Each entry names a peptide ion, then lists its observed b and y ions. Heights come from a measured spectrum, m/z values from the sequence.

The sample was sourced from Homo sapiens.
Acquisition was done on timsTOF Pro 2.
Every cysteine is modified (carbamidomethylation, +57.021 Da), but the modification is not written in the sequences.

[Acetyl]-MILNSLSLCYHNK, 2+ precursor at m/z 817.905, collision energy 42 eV
400.2264	799	b3
514.2694	483	b4
601.3014	166	b5
834.3927	400	y6
921.4247	999	y7
1235.5837	366	y10

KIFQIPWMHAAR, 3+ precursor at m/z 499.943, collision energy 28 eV
246.1561	999	y2
434.7160	733	y7^2
454.2521	447	y4
517.3133	504	b4
585.2926	619	y5
626.8366	95	b10^2
630.3973	380	b5
685.3635	247	y11^2
727.4501	219	b6
771.3719	295	y6
868.4247	571	y7
913.5294	95	b7
981.5087	238	y8
1256.6357	190	y10

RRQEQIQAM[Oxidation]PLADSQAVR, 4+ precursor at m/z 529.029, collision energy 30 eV
345.2245	97	y3
349.6883	540	b5^2
406.2303	894	b6^2
470.2596	862	b7^2
478.7616	669	y9^2
505.7781	999	b8^2
552.2793	89	y10^2
560.3151	580	y5
579.2958	677	b9^2
675.3420	105	y6
684.3643	282	b11^2
746.3792	564	y7
859.4632	210	y8
920.4601	89	b16^2
956.5160	177	y9

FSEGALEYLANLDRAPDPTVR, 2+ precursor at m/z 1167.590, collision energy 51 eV
274.1874	62	y2
472.2878	999	y4
492.2089	401	b5
755.4046	141	y7
911.5057	215	y8
1081.5200	56	b10

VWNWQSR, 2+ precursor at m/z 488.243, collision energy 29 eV
286.1550	331	b2
390.2096	325	y3
576.2889	421	y4
586.2772	271	b4
690.3318	999	y5
876.4111	156	y6

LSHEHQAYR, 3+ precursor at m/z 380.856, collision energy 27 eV
337.6721	256	y5^2
338.1823	356	y2
402.1934	135	y6^2
409.2194	588	y3
467.2249	250	b4
470.7228	273	y7^2
514.2388	118	y8^2
537.2780	999	y4
674.3369	491	y5
732.3423	109	b6
803.3795	732	y6
940.4384	29	y7

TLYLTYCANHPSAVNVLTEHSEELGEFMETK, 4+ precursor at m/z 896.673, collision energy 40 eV
215.1390	799	b2
248.1605	542	y2
377.2031	257	y3
378.2024	999	b3
491.2864	228	b4
508.2436	323	y4
655.3120	200	y5
718.8218	638	y12^2
746.8481	466	b13^2
783.3430	466	y13^2
796.3823	190	b14^2
833.8669	209	y14^2
841.3760	733	y7
890.4089	352	y15^2
915.4280	400	b7
939.9431	247	y16^2
954.4601	143	y8
996.9646	209	y17^2
1082.0173	457	y19^2
1083.5027	105	y9
1125.5333	438	y20^2
1143.0546	266	b20^2
1174.0597	238	y21^2
1186.5707	257	b21^2
1212.5453	219	y10
1242.5892	105	y22^2
1299.5773	257	y11
1299.6107	247	y23^2
1335.1293	95	y24^2
1415.1445	95	y25^2
1436.6362	257	y12
1547.2001	95	y27^2

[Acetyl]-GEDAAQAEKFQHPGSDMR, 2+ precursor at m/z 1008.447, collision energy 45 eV
306.1594	999	y2
344.1089	164	b3
415.1460	821	b4
421.1864	479	y3
486.1831	848	b5
565.2399	150	y5
614.2416	493	b6
662.2927	821	y6
685.2787	178	b7
799.3516	520	y7
814.3214	150	b8
927.4102	342	y8
1074.4785	602	y9
1089.4847	274	b10
1202.5735	356	y10
1331.6161	630	y11
1354.6022	383	b12
1601.7489	452	y14

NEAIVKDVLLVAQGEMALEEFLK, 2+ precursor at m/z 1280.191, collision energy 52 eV
260.1969	854	y2
428.2140	999	b4
1095.6409	564	b10
1166.5762	854	y10
1194.7092	338	b11
1464.7402	161	y13